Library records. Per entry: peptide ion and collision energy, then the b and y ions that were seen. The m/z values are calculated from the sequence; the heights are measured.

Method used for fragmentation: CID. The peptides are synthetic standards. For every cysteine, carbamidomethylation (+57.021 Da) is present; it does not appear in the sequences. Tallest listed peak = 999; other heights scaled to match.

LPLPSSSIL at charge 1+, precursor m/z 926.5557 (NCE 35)
Ion at 324.228, int. 19 b3;
Ion at 332.218, int. 2 y3;
Ion at 419.250, int. 16 y4;
Ion at 421.281, int. 10 b4;
Ion at 506.282, int. 43 y5;
Ion at 508.313, int. 39 b5;
Ion at 595.345, int. 51 b6;
Ion at 603.335, int. 999 y6;
Ion at 682.377, int. 171 b7;
Ion at 716.419, int. 157 y7;
Ion at 795.461, int. 447 b8;
Ion at 813.472, int. 138 y8

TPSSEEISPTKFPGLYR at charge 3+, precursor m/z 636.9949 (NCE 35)
Ion at 199.108, int. 64 b2;
Ion at 226.137, int. 1 y3++;
Ion at 254.648, int. 1 y4++;
Ion at 286.140, int. 18 b3;
Ion at 303.174, int. 64 y5++;
Ion at 338.182, int. 10 y2;
Ion at 373.172, int. 9 b4;
Ion at 376.708, int. 47 y6++;
Ion at 440.756, int. 31 y7++;
Ion at 451.266, int. 8 y3;
Ion at 491.279, int. 10 y8++;
Ion at 502.214, int. 23 b5;
Ion at 508.288, int. 80 y4;
Ion at 539.806, int. 208 y9++;
Ion at 579.288, int. 11 b11++;
Ion at 583.322, int. 135 y10++;
Ion at 605.341, int. 440 y5;
Ion at 631.257, int. 51 b6;
Ion at 639.864, int. 18 y11++;
Ion at 652.822, int. 49 b12++;
Ion at 701.348, int. 14 b13++;
Ion at 704.385, int. 155 y12++;
Ion at 744.341, int. 40 b7;
Ion at 752.409, int. 213 y6;
Ion at 768.906, int. 188 y13++;
Ion at 786.401, int. 7 b15++;
Ion at 812.422, int. 320 y14++;
Ion at 831.373, int. 39 b8;
Ion at 855.938, int. 999 y15++;
Ion at 867.933, int. 1 b16++;
Ion at 880.504, int. 33 y7;
Ion at 904.465, int. 132 y16++;
Ion at 928.426, int. 6 b9;
Ion at 981.552, int. 11 y8;
Ion at 1029.474, int. 29 b10;
Ion at 1078.604, int. 22 y9;
Ion at 1157.568, int. 25 b11;
Ion at 1165.636, int. 12 y10;
Ion at 1278.720, int. 1 y11;
Ion at 1304.637, int. 7 b12;
Ion at 1458.711, int. 1 b14;
Ion at 1536.806, int. 1 y13

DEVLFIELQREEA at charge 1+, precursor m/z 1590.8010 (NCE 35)
Ion at 457.229, int. 2 b4;
Ion at 504.241, int. 12 y4;
Ion at 604.298, int. 16 b5;
Ion at 632.300, int. 8 y5;
Ion at 717.382, int. 13 b6;
Ion at 745.384, int. 155 y6;
Ion at 846.424, int. 45 b7;
Ion at 874.427, int. 21 y7;
Ion at 959.508, int. 15 b8;
Ion at 987.511, int. 28 y8;
Ion at 1087.567, int. 4 b9;
Ion at 1134.579, int. 47 y9;
Ion at 1243.668, int. 93 b10;
Ion at 1247.663, int. 38 y10;
Ion at 1346.731, int. 343 y11;
Ion at 1372.711, int. 99 b11;
Ion at 1475.774, int. 999 y12;
Ion at 1501.753, int. 320 b12

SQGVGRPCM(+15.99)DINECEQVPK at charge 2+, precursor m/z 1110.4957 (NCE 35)
Ion at 343.234, int. 44 y3;
Ion at 372.188, int. 55 b4;
Ion at 429.209, int. 11 b5;
Ion at 471.293, int. 144 y4;
Ion at 495.218, int. 30 b9++;
Ion at 585.310, int. 390 b6;
Ion at 600.335, int. 142 y5;
Ion at 609.274, int. 34 b11++;
Ion at 682.363, int. 16 b7;
Ion at 689.802, int. 27 y11++;
Ion at 760.366, int. 327 y6;
Ion at 818.344, int. 38 y13++;
Ion at 842.394, int. 78 b8;
Ion at 875.353, int. 106 b15++;
Ion at 889.408, int. 216 y7;
Ion at 896.395, int. 88 y14++;
Ion at 924.906, int. 134 y15++;
Ion at 939.382, int. 726 b16++;
Ion at 974.440, int. 108 y16++;
Ion at 989.429, int. 999 b9;
Ion at 1002.950, int. 201 y17++;
Ion at 1003.451, int. 415 y8;
Ion at 1037.443, int. 92 b18++;
Ion at 1104.456, int. 98 b10;
Ion at 1116.535, int. 163 y9;
Ion at 1217.540, int. 340 b11;
Ion at 1231.562, int. 61 y10;
Ion at 1331.583, int. 314 b12;
Ion at 1378.598, int. 34 y11;
Ion at 1460.626, int. 658 b13;
Ion at 1538.628, int. 56 y12;
Ion at 1635.681, int. 107 y13;
Ion at 1749.699, int. 173 b15;
Ion at 1848.804, int. 15 y15;
Ion at 1877.757, int. 111 b16;
Ion at 1976.826, int. 746 b17

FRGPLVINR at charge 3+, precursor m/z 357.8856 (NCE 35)
Ion at 145.085, int. 1 y2++;
Ion at 175.119, int. 13 y1;
Ion at 181.103, int. 1 b3++;
Ion at 201.627, int. 226 y3++;
Ion at 229.629, int. 3 b4++;
Ion at 251.161, int. 214 y4++;
Ion at 286.171, int. 251 b5++;
Ion at 289.162, int. 227 y2;
Ion at 304.177, int. 5 b2;
Ion at 335.705, int. 999 b6++;
Ion at 361.198, int. 2 b3;
Ion at 384.740, int. 14 y7++;
Ion at 392.247, int. 96 b7++;
Ion at 402.246, int. 765 y3;
Ion at 449.269, int. 4 b8++;
Ion at 458.251, int. 9 b4;
Ion at 462.791, int. 1 y8++;
Ion at 501.314, int. 170 y4;
Ion at 571.335, int. 201 b5;
Ion at 614.398, int. 8 y5;
Ion at 670.404, int. 133 b6;
Ion at 711.451, int. 1 y6;
Ion at 783.488, int. 1 b7

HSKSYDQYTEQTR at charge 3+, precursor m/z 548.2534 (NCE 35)
Ion at 175.119, int. 31 y1;
Ion at 177.100, int. 3 b3++;
Ion at 225.098, int. 44 b2;
Ion at 267.138, int. 3 y4++;
Ion at 276.167, int. 64 y2;
Ion at 302.148, int. 19 b5++;
Ion at 317.661, int. 48 y5++;
Ion at 353.193, int. 11 b3;
Ion at 359.661, int. 453 b6++;
Ion at 399.193, int. 63 y6++;
Ion at 404.225, int. 231 y3;
Ion at 423.691, int. 67 b7++;
Ion at 440.225, int. 21 b4;
Ion at 463.222, int. 67 y7++;
Ion at 505.222, int. 133 b8++;
Ion at 520.736, int. 15 y8++;
Ion at 533.268, int. 505 y4;
Ion at 555.746, int. 13 b9++;
Ion at 602.267, int. 35 y9++;
Ion at 603.289, int. 55 b5;
Ion at 620.267, int. 53 b10++;
Ion at 634.315, int. 999 y5;
Ion at 684.297, int. 13 b11++;
Ion at 709.831, int. 106 y11++;
Ion at 718.315, int. 153 b6;
Ion at 734.821, int. 16 b12++;
Ion at 753.347, int. 372 y12++;
Ion at 797.379, int. 455 y6;
Ion at 846.374, int. 71 b7;
Ion at 925.437, int. 178 y7;
Ion at 1009.437, int. 27 b8;
Ion at 1040.464, int. 16 y8;
Ion at 1110.485, int. 3 b9;
Ion at 1203.528, int. 4 y9;
Ion at 1239.528, int. 1 b10;
Ion at 1290.560, int. 6 y10

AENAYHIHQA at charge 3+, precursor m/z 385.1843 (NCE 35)
Ion at 201.087, int. 197 b2;
Ion at 218.114, int. 14 y2;
Ion at 303.161, int. 10 y5++;
Ion at 315.130, int. 10 b3;
Ion at 343.648, int. 6 b6++;
Ion at 384.693, int. 5 y6++;
Ion at 400.190, int. 1 b7++;
Ion at 420.212, int. 69 y7++;
Ion at 468.257, int. 81 y4;
Ion at 468.720, int. 81 b8++;
Ion at 477.233, int. 999 y8++;
Ion at 532.749, int. 61 b9++;
Ion at 541.754, int. 169 y9++;
Ion at 549.230, int. 1 b5;
Ion at 605.315, int. 12 y5;
Ion at 686.289, int. 1 b6;
Ion at 768.379, int. 5 y6;
Ion at 799.373, int. 1 b7;
Ion at 839.416, int. 2 y7

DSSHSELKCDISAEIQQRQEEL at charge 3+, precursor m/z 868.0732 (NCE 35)
Ion at 261.145, int. 10 y2;
Ion at 290.098, int. 1 b3;
Ion at 322.120, int. 1 b6++;
Ion at 337.677, int. 1 y5++;
Ion at 390.187, int. 23 y3;
Ion at 427.157, int. 50 b4;
Ion at 465.736, int. 11 y7++;
Ion at 514.189, int. 54 b5;
Ion at 518.246, int. 37 y4;
Ion at 522.278, int. 41 y8++;
Ion at 522.724, int. 41 b9++;
Ion at 580.238, int. 128 b10++;
Ion at 622.318, int. 10 y10++;
Ion at 636.780, int. 196 b11++;
Ion at 643.232, int. 109 b6;
Ion at 665.833, int. 14 y11++;
Ion at 674.347, int. 323 y5;
Ion at 680.296, int. 121 b12++;
Ion at 715.814, int. 189 b13++;
Ion at 722.376, int. 36 y12++;
Ion at 756.316, int. 292 b7;
Ion at 780.336, int. 662 b14++;
Ion at 802.405, int. 406 y6;
Ion at 836.878, int. 737 b15++;
Ion at 859.904, int. 46 y14++;
Ion at 884.411, int. 72 b8;
Ion at 900.907, int. 418 b16++;
Ion at 923.952, int. 33 y15++;
Ion at 930.464, int. 455 y7;
Ion at 964.936, int. 443 b17++;
Ion at 980.494, int. 88 y16++;
Ion at 1042.987, int. 256 b18++;
Ion at 1043.548, int. 631 y8;
Ion at 1044.442, int. 224 b9;
Ion at 1088.531, int. 161 y18++;
Ion at 1107.016, int. 565 b19++;
Ion at 1159.468, int. 72 b10;
Ion at 1171.537, int. 999 b20++;
Ion at 1172.591, int. 621 y9;
Ion at 1200.577, int. 34 y20++;
Ion at 1236.059, int. 230 b21++;
Ion at 1243.628, int. 96 y10;
Ion at 1272.552, int. 89 b11;
Ion at 1330.660, int. 134 y11;
Ion at 1359.584, int. 29 b12;
Ion at 1430.622, int. 17 b13;
Ion at 1443.744, int. 43 y12;
Ion at 1558.771, int. 7 y13;
Ion at 1559.664, int. 35 b14;
Ion at 1672.748, int. 17 b15;
Ion at 1718.801, int. 2 y14

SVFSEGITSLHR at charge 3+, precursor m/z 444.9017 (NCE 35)
Ion at 175.119, int. 4 y1;
Ion at 187.108, int. 82 b2;
Ion at 213.135, int. 1 y3++;
Ion at 256.651, int. 1 y4++;
Ion at 307.174, int. 2 y5++;
Ion at 312.178, int. 1 y2;
Ion at 334.176, int. 7 b3;
Ion at 363.716, int. 1 y6++;
Ion at 392.227, int. 4 y7++;
Ion at 421.208, int. 2 b4;
Ion at 425.262, int. 1 y3;
Ion at 456.749, int. 6 y8++;
Ion at 500.265, int. 29 y9++;
Ion at 512.294, int. 1 y4;
Ion at 550.251, int. 1 b5;
Ion at 573.799, int. 999 y10++;
Ion at 579.793, int. 1 b11++;
Ion at 607.272, int. 1 b6;
Ion at 613.342, int. 2 y5;
Ion at 623.333, int. 1 y11++;
Ion at 720.356, int. 1 b7;
Ion at 726.426, int. 1 y6;
Ion at 783.447, int. 1 y7;
Ion at 821.404, int. 1 b8